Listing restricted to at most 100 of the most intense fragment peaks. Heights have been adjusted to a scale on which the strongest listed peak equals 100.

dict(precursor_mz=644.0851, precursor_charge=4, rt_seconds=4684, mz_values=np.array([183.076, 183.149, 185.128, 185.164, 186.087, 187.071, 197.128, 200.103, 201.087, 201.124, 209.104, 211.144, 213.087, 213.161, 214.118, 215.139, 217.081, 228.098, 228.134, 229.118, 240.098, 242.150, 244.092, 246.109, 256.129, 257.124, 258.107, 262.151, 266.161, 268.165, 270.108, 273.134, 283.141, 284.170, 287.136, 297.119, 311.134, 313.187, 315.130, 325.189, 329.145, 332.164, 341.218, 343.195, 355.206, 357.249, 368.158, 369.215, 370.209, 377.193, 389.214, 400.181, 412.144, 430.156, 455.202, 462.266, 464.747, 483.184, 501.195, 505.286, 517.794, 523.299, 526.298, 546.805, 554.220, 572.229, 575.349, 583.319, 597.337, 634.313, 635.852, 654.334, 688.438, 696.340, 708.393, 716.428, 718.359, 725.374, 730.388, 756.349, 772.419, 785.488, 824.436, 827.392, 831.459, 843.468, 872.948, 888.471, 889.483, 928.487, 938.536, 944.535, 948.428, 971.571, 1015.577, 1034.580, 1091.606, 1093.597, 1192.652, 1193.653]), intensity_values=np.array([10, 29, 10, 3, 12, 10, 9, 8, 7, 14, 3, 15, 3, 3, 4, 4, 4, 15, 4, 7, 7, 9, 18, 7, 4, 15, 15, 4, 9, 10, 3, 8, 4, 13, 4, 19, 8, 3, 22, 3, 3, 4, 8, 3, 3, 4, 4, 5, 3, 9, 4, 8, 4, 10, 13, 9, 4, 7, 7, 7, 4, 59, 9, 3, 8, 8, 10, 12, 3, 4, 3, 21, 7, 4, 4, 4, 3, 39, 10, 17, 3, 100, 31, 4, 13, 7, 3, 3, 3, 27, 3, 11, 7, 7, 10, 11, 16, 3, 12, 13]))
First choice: AGDADAAALANAQQLTGPIVAMPAAHK
Certainty: 0.99
Mods: none | Elemental formula: C110H181N33O36S | Calculated monoisotopic mass: 2572.3068 Da | Explained intensity: 45% | Cleavages seen: 17 of 26 | Protein match: 60S ribosomal protein L13 (PANT1444_LOCUS20532, A0A7S0I4P0) | Protein's organism: Phaeocystis antarctica | Measured neutral mass: 2572.311 Da
Fragment ions:
- 284.170: y2
- 355.206: y3
- 523.299: y5
- 262.151: y5 2+
- 654.334: y6
- 725.374: y7
- 824.436: y8
- 313.187: y9 3+
- 1034.580: y10
- 517.794: y10 2+
- 1091.606: y11
- 1192.652: y12
- 244.092: b3
- 315.130: b4
- 430.156: b5
- 501.195: b6
- 572.229: b7
- 756.349: b9
- 827.392: b10
- 266.161: y2-H2O
- 708.393: y14-H2O 2+
- 772.419: y15-H2O 2+
- 297.119: b4-H2O
- 412.144: b5-H2O
- 483.184: b6-H2O
- 554.220: b7-H2O
- 287.136: a4
- 214.118: internal AAA
- 256.129: internal TGP
- 257.124: internal ANA
- 258.107: internal ADA
- 268.165: internal GPI
- 325.189: internal QLT-H2O
- 329.145: internal ADAA
- 343.195: internal QLT
- 369.215: internal LTGP
- 370.209: internal QQL
- 377.193: internal PAAH
- 1193.653: y12 iso1

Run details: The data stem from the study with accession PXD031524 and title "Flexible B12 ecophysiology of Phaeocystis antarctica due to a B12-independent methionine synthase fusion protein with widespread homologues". The sample was sourced from Phaeocystis antarctica. The protease here was trypsin. Recorded on Q Exactive.